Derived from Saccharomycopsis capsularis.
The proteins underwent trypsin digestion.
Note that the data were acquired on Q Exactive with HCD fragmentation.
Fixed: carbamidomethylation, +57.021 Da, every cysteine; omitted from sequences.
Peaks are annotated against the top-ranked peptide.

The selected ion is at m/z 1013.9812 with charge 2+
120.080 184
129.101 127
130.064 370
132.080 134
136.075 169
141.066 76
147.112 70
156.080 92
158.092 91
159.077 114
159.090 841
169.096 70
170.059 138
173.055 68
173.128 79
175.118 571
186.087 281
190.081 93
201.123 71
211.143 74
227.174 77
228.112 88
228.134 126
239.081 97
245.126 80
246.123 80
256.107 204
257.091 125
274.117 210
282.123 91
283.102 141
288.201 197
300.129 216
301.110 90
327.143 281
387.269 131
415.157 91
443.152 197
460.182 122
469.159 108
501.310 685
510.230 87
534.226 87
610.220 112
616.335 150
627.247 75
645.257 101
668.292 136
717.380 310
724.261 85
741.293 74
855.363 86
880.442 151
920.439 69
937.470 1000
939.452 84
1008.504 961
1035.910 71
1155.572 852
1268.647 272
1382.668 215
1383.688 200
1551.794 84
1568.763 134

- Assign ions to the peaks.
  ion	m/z
y8	937.470
y9	1008.504
y10	1155.572
immonium W	159.090
y4	501.310
y1	175.118
y6	717.380
b3-18	327.143
internal GQ	186.087
y11	1268.647
internal GQN	300.129
b2	274.117
b2-18	256.107
y2	288.201
immonium F	120.080
immonium Y	136.075
y7	880.442
y5	616.335
y3	387.269
internal NL	228.134
b4	460.182
b6	645.257
y1-17	158.092
internal DGQN	415.157
internal DGQ	301.110
b8-17	855.363
a2	246.123
b6-18	627.247
b7-18	741.293
y8-17	920.439
internal DG	173.055

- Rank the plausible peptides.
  {"WSADGQNLFAGYTDNVIR": 0.99}

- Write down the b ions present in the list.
  b2, b4 and b6.

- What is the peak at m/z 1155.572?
  Ion: y10. m/z: 1155.572. Corresponds to the last 10 residues (FAGYTDNVIR), charge 1+.